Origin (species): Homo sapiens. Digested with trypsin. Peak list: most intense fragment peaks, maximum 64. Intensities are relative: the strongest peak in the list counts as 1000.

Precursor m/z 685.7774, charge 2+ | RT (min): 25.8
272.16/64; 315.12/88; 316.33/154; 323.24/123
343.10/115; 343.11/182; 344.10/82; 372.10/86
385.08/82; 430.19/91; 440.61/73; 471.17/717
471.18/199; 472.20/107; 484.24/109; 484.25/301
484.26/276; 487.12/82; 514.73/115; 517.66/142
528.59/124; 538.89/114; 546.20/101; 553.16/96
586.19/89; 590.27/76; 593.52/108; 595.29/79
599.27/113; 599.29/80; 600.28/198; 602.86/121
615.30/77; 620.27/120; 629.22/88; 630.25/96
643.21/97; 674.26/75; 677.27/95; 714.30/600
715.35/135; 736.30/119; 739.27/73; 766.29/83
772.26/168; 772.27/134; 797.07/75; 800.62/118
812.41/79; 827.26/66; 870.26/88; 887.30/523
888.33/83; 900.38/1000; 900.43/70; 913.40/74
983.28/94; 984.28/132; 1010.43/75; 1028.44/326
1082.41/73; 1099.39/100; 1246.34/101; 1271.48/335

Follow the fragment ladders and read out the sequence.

The neutral mass is 1369.540 Da for the 2+ precursor at m/z 685.7774.

y ladder, starting at 19.018 for water plus a proton, read from the C-terminus:
y(n) 484.25: +465.23 = an open gap
y(n) 599.27: +115.02 = D
y(n) 714.30: +115.03 = D
y(n) 900.38: +186.08 = W
y(n) 1028.44: +128.06 = Q
y(n) 1271.48: +243.04 = Y(+79.97)
Subtract the last y ion from the whole peptide (MH+): 99.07 = V

b ions: N-terminus first, starting mass one proton (1.007):
b(n) 343.10: +342.09 = an open gap
b(n) 471.17: +128.07 = Q
b(n) 772.27: +301.10 = perhaps D + W (order unknown)
b(n) 887.30: +115.03 = D
b(n) 1099.39: +212.09 = perhaps D + P (order unknown)
Taking water and the last b ion from MH+ leaves 253.15 = perhaps P + R (order unknown)

These singly charged ions give only part of the sequence: VY(+79.97)QWDD{212.09}{253.15}.

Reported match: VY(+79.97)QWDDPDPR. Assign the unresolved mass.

- PD: calculated 212.080, observed 212.09
- PR: calculated 253.154, observed 253.15
The peptide's calculated mass is 1369.534 Da.

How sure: confident, 99%
Marked peaks: 315.12 [a2] | 343.10 [b2] | 471.17 [b3] | 484.25 [y4] | 514.73 [y8++] | 599.27 [y5] | 677.27 [prec-NH3++] | 714.30 [y6] | 772.27 [b5] | 870.26 [b6-NH3] | 887.30 [b6] | 900.38 [y7] | 1010.43 [y8-H2O] | 1028.44 [y8] | 1099.39 [b8] | 1271.48 [y9]